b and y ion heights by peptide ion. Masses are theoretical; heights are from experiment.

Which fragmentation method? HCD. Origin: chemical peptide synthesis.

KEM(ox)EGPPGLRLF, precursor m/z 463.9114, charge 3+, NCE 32
'166.086','199' <y1>
'258.145','32' <b2>
'267.615','61' <b4^2>
'279.170','14' <y2>
'296.126','45' <b5^2>
'351.719','57' <y6^2>
'400.245','47' <y7^2>
'405.180','44' <b3>
'435.271','24' <y3>
'534.223','74' <b4>
'548.355','46' <y4>
'591.244','377' <b5>
'605.377','296' <y5>
'702.430','999' <y6>
'799.482','33' <y7>

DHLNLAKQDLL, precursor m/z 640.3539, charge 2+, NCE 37
'132.102','44' <y1>
'245.186','33' <y2>
'253.093','999' <b2>
'366.177','297' <b3>
'460.751','22' <b8^2>
'480.220','189' <b4>
'518.265','56' <b9^2>
'593.304','162' <b5>
'616.366','69' <y5>
'664.341','175' <b6>
'687.404','34' <y6>
'792.436','24' <b7>
'914.531','21' <y8>
'1027.615','22' <y9>
'1035.522','41' <b9>

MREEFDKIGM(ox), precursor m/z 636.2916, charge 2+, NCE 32
'166.053','320' <y1>
'223.075','592' <y2>
'288.149','57' <b2>
'336.159','97' <y3>
'404.668','14' <b6^2>
'417.191','38' <b3>
'464.254','61' <y4>
'468.716','73' <b7^2>
'525.258','455' <b8^2>
'546.234','186' <b4>
'553.769','313' <b9^2>
'570.771','10' <y9^2>
'579.281','29' <y5>
'693.302','202' <b5>
'726.349','30' <y6>
'808.329','999' <b6>
'855.392','12' <y7>
'936.424','762' <b7>
'984.434','21' <y8>
'1049.508','151' <b8>
'1106.530','53' <b9>

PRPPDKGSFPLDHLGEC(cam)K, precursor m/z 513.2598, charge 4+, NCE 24
'147.113','490' <y1>
'254.161','601' <b2>
'282.150','261' <b5^2>
'307.143','498' <y2>
'346.198','442' <b6^2>
'372.179','491' <y6^2>
'374.709','288' <b7^2>
'418.225','178' <b8^2>
'482.249','928' <b13^3>
'491.759','165' <b9^2>
'493.208','715' <y4>
'496.582','167' <y13^3>
'534.761','871' <y9^2>
'538.951','129' <b15^3>
'563.294','562' <b5>
'581.965','527' <b16^3>
'599.626','222' <y16^3>
'606.292','574' <y5>
'608.295','454' <y10^2>
'635.309','259' <b17^3>
'654.341','999' <b12^2>
'680.322','641' <y12^2>
'691.389','178' <b6>
'722.870','375' <b13^2>
'743.350','177' <y6>
'744.369','168' <y13^2>